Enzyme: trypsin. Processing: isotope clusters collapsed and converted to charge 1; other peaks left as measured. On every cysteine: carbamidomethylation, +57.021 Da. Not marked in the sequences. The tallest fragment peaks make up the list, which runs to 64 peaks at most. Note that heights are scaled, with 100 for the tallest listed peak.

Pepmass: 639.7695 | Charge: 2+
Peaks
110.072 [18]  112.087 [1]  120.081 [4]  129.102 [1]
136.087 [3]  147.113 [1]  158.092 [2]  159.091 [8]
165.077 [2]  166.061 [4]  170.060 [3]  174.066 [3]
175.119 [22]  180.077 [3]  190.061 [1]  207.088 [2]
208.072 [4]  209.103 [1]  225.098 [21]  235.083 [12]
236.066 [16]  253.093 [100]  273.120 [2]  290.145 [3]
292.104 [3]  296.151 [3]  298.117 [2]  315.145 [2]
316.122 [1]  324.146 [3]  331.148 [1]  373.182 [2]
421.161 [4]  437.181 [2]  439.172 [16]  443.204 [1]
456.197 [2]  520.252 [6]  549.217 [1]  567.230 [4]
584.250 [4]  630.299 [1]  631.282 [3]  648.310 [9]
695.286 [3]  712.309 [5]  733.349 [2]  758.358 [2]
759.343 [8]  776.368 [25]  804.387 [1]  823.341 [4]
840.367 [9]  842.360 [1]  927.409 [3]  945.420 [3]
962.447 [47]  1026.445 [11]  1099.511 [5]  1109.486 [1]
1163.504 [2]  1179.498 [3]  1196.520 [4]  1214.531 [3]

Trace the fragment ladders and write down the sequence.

Charge 2+ and m/z 639.7695 put the neutral mass of the precursor at 1277.524 Da.

y series read C-terminus first; origin at water plus a proton (19.018):
y1 175.119: +156.101 = R
y2 290.145: +115.026 = D
y3 437.181: +147.036 = M(+15.99)
y4 584.250: +147.069 = F
y5 712.309: +128.059 = Q
y6 840.367: +128.058 = Q
y7 1026.445: +186.078 = W
y8 1163.504: +137.059 = H
The whole peptide (MH+) lies 115.03 above the last y ion, matching D

b ladder (N-terminus first), start = proton (1.007):
b2 253.093: +252.086 = a gap consistent with D + H
b3 439.172: +186.079 = W
b4 567.230: +128.058 = Q
b5 695.286: +128.056 = Q
b6 842.360: +147.074 = F
MH+ minus water minus the last b ion: 418.16 = a gap, left open

The matching sequence is DHWQQFM[Oxidation]DR, which has a calculated mass of 1277.525 Da.

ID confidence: very strong
Explained peaks: immonium H (110.07), immonium R-17 (112.09), immonium F (120.08), y1-17 (158.09), immonium W (159.09), y1 (175.12), a2 (225.10), b2-18 (235.08), b2 (253.09), y2-17 (273.12), y2 (290.15), internal HW-28 (296.15), internal WQ (315.15), internal HW (324.15), y3-64 (373.18), b3-18 (421.16), y3 (437.18), b3 (439.17), internal WQQ (443.20), y4-64 (520.25), b4-18 (549.22), b4 (567.23), y4 (584.25), y5-64 (648.31), b5 (695.29), y5 (712.31), y6-64 (776.37), y6-17 (823.34), y6 (840.37), b6 (842.36), y7-64 (962.45), y7 (1026.45), y8-64 (1099.51), y8 (1163.50)